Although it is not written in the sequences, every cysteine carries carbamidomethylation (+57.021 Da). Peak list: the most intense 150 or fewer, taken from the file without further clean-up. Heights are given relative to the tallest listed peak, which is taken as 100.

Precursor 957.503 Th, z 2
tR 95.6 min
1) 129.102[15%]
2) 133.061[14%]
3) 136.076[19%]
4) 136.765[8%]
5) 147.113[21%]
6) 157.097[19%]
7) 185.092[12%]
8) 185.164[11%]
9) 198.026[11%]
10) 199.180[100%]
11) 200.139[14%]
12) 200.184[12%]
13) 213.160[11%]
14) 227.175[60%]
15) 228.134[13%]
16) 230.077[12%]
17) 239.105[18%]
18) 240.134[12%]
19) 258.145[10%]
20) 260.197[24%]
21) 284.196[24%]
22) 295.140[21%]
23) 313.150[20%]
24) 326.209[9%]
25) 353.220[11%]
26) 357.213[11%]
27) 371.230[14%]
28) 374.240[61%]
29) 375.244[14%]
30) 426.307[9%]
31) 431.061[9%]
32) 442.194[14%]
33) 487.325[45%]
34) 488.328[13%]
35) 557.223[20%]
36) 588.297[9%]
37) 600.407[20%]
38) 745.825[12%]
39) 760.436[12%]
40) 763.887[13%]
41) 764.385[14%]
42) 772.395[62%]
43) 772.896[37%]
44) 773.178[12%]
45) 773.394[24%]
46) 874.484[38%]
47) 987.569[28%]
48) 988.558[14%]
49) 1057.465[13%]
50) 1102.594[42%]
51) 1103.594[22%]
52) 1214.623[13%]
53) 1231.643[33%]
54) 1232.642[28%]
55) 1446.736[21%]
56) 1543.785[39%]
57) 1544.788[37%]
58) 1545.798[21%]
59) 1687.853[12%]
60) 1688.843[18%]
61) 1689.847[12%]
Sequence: ILGSPSQEDLNCIINLK
Posterior probability: 99%
Mods: only the fixed ones
Elemental formula: C82H140N22O28S
Calculated mass: 1912.9928 Da
Bond coverage: 14 of 16
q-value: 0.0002
Source protein: Mitogen-activated protein kinase 1 (MAPK1, P28482)
Neutral mass: 1912.991 Da
Cleavage: one end was not made by the enzyme
Marked peaks:
129.102	y1-H2O
147.113	y1
157.097	internal SP-CO
185.092	internal SP
199.180	a2
200.139	internal LN-CO
200.184	a2 isotope
227.175	b2
228.134	internal LN
240.134	internal LGS-H2O
258.145	internal LGS
260.197	y2
284.196	b3
295.140	internal PSQ-H2O
313.150	internal PSQ
353.220	b4-H2O
357.213	y3-NH3
371.230	b4
374.240	y3
375.244	y3 isotope
442.194	internal PSQE
487.325	y4
488.328	y4 isotope
557.223	internal PSQED
600.407	y5
760.436	y6
763.887	y13-NH3(2+)
764.385	y13-NH3(2+) isotope
772.395	y13(2+)
772.896	y13(2+) isotope
773.394	y13(2+) 2nd isotope
874.484	y7
987.569	y8
1102.594	y9
1103.594	y9 isotope
1214.623	y10-NH3
1231.643	y10
1232.642	y10 isotope
1446.736	y12
1543.785	y13
1544.788	y13 isotope
1545.798	y13 2nd isotope
1687.853	y15
1688.843	y15 isotope
1689.847	y15 2nd isotope

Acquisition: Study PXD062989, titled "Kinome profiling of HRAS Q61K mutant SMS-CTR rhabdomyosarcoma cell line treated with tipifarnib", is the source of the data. Sample from Homo sapiens. The sample: strain: SMS-CTR; material: rhabdomyosarcoma cell line; genotype: HRAS Q61K mutant; extract: multiplexed kinase inhibitor bead enrichment. Cleavage enzyme: trypsin. Instrument and fragmentation method: Q Exactive HF, HCD.